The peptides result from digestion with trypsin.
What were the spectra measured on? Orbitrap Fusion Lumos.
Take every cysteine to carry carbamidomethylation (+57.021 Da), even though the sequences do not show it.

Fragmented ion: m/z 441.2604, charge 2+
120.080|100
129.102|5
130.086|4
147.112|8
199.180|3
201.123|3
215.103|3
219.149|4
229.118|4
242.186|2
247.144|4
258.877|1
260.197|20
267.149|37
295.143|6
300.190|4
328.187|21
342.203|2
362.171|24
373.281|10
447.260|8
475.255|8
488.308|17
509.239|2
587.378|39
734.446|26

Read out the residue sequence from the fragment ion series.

The precursor appears at m/z 441.2604 with charge 2+; its neutral mass is 880.506 Da.

y series, reading in from the C-terminus, initial value water plus a proton (19.018):
y1 147.112: +128.094 = K
y2 260.197: +113.085 = L/I
y3 373.281: +113.084 = L/I
y4 488.308: +115.027 = D
y5 587.378: +99.070 = V
y6 734.446: +147.068 = F
Gap from the last y ion to MH+: 147.07 = F

From the N-terminus, the b series, with one proton (1.007) as its origin:
b2 295.143: +294.136 = a mass that would fit F + F
b4 509.239: +214.096 = perhaps D + V (order unknown)
End of the b ladder to MH+ - H2O: 354.26 = a gap, left open

Matched to FFVDIIK, 880.506 Da calc. Telling L from I takes more than these masses.

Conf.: 0.99
Peak annotations:
120.080 imm. F
129.102 y1-H2O
130.086 y1-NH3
147.112 y1
201.123 DI-CO internal
215.103 VD internal
219.149 FV-CO internal
229.118 DI internal
242.186 y2-H2O
247.144 FV internal
260.197 y2
267.149 a2
295.143 b2
328.187 VDI internal
342.203 DII internal
362.171 FVD internal
373.281 y3
475.255 FVDI internal
488.308 y4
509.239 b4
587.378 y5
734.446 y6